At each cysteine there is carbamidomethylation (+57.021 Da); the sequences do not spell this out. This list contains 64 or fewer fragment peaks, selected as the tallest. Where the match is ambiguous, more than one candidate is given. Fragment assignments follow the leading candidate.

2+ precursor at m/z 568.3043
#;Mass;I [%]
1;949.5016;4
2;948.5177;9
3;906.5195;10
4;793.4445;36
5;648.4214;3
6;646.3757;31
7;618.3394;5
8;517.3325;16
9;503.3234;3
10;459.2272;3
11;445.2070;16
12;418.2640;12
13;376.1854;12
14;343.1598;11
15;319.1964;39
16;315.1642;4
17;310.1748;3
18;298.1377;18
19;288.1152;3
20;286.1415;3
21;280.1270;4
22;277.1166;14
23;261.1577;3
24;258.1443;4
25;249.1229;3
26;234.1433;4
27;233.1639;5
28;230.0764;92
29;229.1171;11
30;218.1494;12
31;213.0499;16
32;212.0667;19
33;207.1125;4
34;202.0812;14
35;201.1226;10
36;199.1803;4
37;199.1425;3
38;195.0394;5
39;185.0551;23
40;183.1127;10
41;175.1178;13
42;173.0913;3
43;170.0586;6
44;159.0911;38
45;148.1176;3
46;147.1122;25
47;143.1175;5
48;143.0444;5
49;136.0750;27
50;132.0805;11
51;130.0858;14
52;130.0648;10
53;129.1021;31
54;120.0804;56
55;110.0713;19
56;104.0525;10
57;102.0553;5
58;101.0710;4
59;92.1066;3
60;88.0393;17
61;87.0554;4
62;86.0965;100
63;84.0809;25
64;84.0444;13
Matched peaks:
ion	m/z
y1+ +K	147.1122
y2+ +A	218.1494
y3+ +T	319.1964
y4+ +V	418.2640
y5+ +V	517.3325
y6+ +E	646.3757
y7+ +F	793.4445
y8+ +L	906.5195
b2+ +DN	230.0764
b3+ +L	343.1598
y1-H2O+	129.1021
y1-NH3+	130.0858
y2-NH3+	201.1226
b2-H2O+	212.0667
b2-NH3+	213.0499
a1+	88.0393
a2+	202.0812
a3+	315.1642
internal TA	173.0913
internal VV	199.1425
internal EV	229.1171
internal LF-CO	233.1639
internal FE-CO	249.1229
internal LF	261.1577
internal FE	277.1166
internal FEV	376.1854
Imm-E-H2O	84.0444
Imm-K-NH3	84.0809
Imm-L/I	86.0965
Imm-N	87.0554
Imm-E	102.0553
Imm-F	120.0804
y1+ isotope	148.1176
Suggested sequence: DNLFEVVTAK
Confidence in the match: 99%
Other contenders: none close
Modifications: none; Monoisotopic mass: 1134.5921 Da; Share of listed intensity explained: 71%; Bond coverage: 8 of 9; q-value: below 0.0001; Protein: Pleckstrin homology domain-containing family A member 1 (MEDL_1645, A0A8S3PTU4); Species: Mytilus edulis; Observed mass: 1134.594 Da

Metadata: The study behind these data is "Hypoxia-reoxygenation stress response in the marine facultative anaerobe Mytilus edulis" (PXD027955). Taxonomy: Mytilus edulis. The sample: material: digestive gland mitochondria; extract: phosphoprotein enrichment; treatment: normoxic control. The protease used was trypsin. The data come from Q Exactive.